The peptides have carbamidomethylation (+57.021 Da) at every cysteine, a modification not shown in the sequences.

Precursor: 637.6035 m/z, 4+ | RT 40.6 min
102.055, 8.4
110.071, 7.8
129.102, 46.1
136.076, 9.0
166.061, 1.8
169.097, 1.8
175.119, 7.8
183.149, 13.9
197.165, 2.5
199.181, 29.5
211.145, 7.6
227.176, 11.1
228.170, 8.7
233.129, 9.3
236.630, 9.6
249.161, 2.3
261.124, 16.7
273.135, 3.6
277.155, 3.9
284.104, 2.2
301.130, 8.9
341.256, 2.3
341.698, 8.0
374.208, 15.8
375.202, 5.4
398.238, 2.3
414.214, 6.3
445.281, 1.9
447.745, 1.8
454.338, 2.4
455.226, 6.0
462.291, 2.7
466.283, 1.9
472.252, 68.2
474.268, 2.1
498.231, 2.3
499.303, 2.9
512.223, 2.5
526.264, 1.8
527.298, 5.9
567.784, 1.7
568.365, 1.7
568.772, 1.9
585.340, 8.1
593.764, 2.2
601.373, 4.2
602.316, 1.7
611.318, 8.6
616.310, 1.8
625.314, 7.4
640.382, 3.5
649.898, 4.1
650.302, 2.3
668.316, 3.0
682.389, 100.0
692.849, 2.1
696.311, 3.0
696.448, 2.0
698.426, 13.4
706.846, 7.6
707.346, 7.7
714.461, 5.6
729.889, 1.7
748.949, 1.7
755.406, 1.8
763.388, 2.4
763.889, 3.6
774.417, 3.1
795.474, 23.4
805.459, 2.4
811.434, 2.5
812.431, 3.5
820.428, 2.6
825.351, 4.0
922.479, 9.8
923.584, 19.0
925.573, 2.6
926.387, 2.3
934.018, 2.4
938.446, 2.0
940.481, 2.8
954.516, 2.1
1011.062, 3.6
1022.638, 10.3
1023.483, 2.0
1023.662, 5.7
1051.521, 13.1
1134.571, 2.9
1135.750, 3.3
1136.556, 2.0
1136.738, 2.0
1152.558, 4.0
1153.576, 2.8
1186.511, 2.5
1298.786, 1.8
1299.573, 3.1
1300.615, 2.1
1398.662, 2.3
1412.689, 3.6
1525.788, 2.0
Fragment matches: 175.119 is y1 | 375.202 is y3 | 472.252 is y4 | 236.630 is y4(2+) | 585.340 is y5 | 682.389 is y6 | 341.698 is y6(2+) | 795.474 is y7 | 398.238 is y7(2+) | 462.291 is y8(2+) | 1022.638 is y9 | 568.365 is y10(2+) | 1298.786 is y11 | 649.898 is y11(2+) | 698.426 is y12(2+) | 748.949 is y13(2+) | 954.516 is y17(2+) | 1011.062 is y18(2+) | 774.417 is y20(3+) | 227.176 is b2 | 527.298 is b4 | 640.382 is b5 | 755.406 is b6 | 812.431 is b7 | 940.481 is b8 | 1051.521 is b9 | 526.264 is b9(2+) | 1152.558 is b10 | 625.314 is b11(2+) | 1412.689 is b12 | 706.846 is b12(2+) | 763.388 is b13(2+) | 455.226 is y4-17 | 922.479 is b8-18 | 1134.571 is b10-18 | 567.784 is b10-18(2+) | 616.310 is b11-18(2+) | 199.181 is a2 | 499.303 is a4 | 169.097 is internal PA | 183.149 is internal LP-28 | 211.145 is internal LP | 228.170 is internal VK | 233.129 is internal PY-28 | 249.161 is internal IY-28 | 261.124 is internal PY | 273.135 is internal YH-28 | 277.155 is internal IY | 301.130 is internal YH | 341.256 is internal LVK | 374.208 is internal PYL | 414.214 is internal IYH | 454.338 is internal LVKL | 601.373 is internal PYLVK | 714.461 is internal PYLVKL | 102.055 is imm E | 110.071 is imm H | 136.076 is imm Y | 707.346 is b12(2+) M+1 | 763.889 is b13(2+) M+1
ID: IIYHLDGQE(-18.01)TPYLVKLPLPAER [0.85]
Elemental formula: C120H187N29O32
Precursor mass error: -1.9 ppm
Protein: Segment polarity protein dishevelled homolog DVL-3 (DVL3, Q92997)
Species: Homo sapiens
Stretches of unproven order: Y3-H4, A20-E21

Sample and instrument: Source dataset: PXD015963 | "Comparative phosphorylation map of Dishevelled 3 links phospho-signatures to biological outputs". The sample was obtained from Homo sapiens. The protease used was trypsin. Which instrument and fragmentation? LTQ Orbitrap Elite and HCD.